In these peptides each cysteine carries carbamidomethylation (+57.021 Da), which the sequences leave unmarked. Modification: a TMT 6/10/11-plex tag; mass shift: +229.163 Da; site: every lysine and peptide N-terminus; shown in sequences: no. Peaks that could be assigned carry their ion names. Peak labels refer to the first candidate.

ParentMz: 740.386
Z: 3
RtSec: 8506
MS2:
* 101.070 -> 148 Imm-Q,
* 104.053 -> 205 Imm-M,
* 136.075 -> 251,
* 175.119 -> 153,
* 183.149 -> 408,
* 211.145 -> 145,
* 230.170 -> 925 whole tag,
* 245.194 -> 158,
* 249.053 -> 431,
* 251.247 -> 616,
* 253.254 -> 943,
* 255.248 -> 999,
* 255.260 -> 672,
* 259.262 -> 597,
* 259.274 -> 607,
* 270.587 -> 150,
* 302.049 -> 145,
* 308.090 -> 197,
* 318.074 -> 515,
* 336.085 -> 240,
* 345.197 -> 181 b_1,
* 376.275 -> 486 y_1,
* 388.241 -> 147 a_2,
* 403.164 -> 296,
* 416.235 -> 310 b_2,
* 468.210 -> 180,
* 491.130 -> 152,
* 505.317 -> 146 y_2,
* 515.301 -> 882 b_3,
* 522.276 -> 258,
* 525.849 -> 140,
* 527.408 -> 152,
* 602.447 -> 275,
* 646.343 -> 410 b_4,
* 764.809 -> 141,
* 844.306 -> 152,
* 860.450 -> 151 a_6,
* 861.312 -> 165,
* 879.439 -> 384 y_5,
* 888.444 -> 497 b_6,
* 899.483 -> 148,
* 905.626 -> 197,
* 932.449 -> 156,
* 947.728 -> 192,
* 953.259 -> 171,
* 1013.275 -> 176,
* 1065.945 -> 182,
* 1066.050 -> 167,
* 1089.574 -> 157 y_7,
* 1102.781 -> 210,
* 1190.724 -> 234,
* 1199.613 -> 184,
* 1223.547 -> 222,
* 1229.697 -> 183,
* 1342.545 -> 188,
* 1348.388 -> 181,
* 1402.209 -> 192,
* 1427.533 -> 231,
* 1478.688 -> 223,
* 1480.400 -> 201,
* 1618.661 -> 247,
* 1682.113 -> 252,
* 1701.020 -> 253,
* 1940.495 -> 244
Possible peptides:
1. N[+0.9840]AVMNQLEPIMQDEK [very strong]
Formula: C89[13C]8H161N21[15N]2O31S2; Theoretical neutral mass: 2218.1379 Da; From protein: VWFD domain-containing protein (MGAL_10B075027, A0A8B6DL53); Position in protein: 886-900; Organism: Mytilus galloprovincialis; Stretches of unproven order: N5-Q6, L7-E8, P9-I10, M11-D13

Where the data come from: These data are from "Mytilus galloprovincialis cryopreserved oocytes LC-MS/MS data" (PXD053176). The sample was taken from Mytilus galloprovincialis. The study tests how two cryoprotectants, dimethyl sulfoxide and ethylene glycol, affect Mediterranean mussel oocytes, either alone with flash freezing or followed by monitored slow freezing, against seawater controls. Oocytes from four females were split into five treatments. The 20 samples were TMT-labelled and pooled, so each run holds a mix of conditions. Experimental condition: material: oocytes; multiplexed conditions: seawater control, DMSO 1.5 M, ethylene glycol 1.5 M, each cryoprotectant with flash freezing or monitored slow freezing; fraction: 3. Digested with trypsin. Mass spectrometer: LTQ Orbitrap Elite.